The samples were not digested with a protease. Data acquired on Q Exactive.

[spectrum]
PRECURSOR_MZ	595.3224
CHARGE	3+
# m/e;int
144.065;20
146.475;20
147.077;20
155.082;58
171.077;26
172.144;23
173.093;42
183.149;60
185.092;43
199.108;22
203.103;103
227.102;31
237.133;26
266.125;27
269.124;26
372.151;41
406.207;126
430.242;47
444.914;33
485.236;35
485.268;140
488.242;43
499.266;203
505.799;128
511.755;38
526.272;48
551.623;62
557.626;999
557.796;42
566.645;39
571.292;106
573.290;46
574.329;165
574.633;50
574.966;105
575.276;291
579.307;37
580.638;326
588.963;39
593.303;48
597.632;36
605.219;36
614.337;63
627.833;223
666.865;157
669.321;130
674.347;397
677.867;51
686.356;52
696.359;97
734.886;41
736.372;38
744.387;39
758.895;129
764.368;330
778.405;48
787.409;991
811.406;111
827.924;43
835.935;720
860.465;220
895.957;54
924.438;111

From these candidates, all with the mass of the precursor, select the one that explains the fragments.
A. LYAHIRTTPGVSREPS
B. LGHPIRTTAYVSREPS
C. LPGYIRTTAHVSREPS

Option C. b and y ions matched: 5 for A, 5 for B and 9 for C.

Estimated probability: 0.99
Peak labels: {"183.149": "a2", "185.092": "y2-18", "203.103": "y2", "406.207": "y7^2+", "430.242": "internal-RTTA", "488.242": "y4", "557.626": "y15^3+", "575.276": "y5", "674.347": "y6", "758.895": "y13^2+", "778.405": "y14-18^2+", "787.409": "y14^2+", "811.406": "y7", "835.935": "y15^2+"}